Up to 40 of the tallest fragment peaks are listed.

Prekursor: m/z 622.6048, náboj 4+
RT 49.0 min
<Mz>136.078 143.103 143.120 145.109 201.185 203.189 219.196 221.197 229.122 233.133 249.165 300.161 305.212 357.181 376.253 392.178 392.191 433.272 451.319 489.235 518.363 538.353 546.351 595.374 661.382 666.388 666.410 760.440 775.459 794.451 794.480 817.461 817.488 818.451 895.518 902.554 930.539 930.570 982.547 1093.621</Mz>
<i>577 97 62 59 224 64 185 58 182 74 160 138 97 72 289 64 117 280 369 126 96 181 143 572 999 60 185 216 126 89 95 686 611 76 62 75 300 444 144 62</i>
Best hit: (itraq8)-AGLDVGLYLDAISTGAAGSK(itraq8)
Assignment confidence: confident, 99%
Other possibilities: none in contention
Modifications: an iTRAQ 8-plex tag on the N-terminus and an iTRAQ 8-plex tag on K20; Formula: C96[13C]14H183N27[15N]2O35; Precursor mass error: +2.4 ppm; Share of listed intensity explained: 65%; Bond coverage: 15 of 19; Measured neutral mass: 2486.390 Da
Matched peaks: 661.38: b4; 817.46: b6; 136.08: Imm-Y; 595.37: y3; 930.57: b7; 451.32: y1; 376.25: b1; 433.27: b2; 760.44: b5; 666.41: y4; 538.35: y2; 982.55: y8; 546.35: b3; 305.21: intact tag; 518.36: a3; 794.48: y6; 895.52: y7; 1093.62: b8

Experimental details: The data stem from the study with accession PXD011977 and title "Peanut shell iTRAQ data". Species sampled: Arachis hypogaea. Conditions of this sample: run type: fraction series; material: shell; extract: high-pH reversed-phase peptide fraction; itraq channels: mixed treatment conditions. Proteolysis: trypsin. The experiment used TripleTOF 5600 as its mass spectrometer.